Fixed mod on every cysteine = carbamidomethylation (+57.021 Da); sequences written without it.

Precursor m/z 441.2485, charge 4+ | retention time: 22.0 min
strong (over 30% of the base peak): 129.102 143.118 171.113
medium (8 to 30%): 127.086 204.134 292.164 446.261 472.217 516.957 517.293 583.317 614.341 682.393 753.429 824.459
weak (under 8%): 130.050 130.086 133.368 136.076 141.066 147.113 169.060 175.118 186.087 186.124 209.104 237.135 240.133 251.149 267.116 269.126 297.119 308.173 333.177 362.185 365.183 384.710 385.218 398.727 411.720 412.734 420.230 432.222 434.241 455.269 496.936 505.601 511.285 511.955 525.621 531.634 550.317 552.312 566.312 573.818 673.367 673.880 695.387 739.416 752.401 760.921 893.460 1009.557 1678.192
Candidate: (carb)-AVANSRPAKAAVHLEGK
Assignment confidence: near certain
Matched intensity: 43%
From protein: Vinculin (VCL, P18206)
Position in protein: 480-496
Neutral mass: 1760.965 Da
Order taken from the database: A1-V2, S5-K9
Assignments: 147.113 (y1), 204.134 (y2), 333.177 (y3), 446.261 (y4), 583.317 (y5), 292.164 (y5^2+), 682.393 (y6), 753.429 (y7), 824.459 (y8), 412.734 (y8^2+), 455.269 (y13^3+), 739.416 (y14^2+), 516.957 (y15^3+), 1009.557 (b10), 129.102 (y1-H2O), 130.086 (y1-NH3), 552.312 (y11-NH3^2+), 673.880 (y13-NH3^2+), 186.124 (a2), 308.173 (internal AVH), 517.293 (y15^3+ isotope)

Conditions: Sample organism: Homo sapiens. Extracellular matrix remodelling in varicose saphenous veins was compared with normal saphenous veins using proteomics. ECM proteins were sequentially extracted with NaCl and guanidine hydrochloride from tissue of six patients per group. Sample details: material: saphenous vein tissue; clinical group: normal saphenous vein; extract: 4 M guanidine hydrochloride extract. The sample was digested using trypsin. The technique used to fragment the peptides was HCD.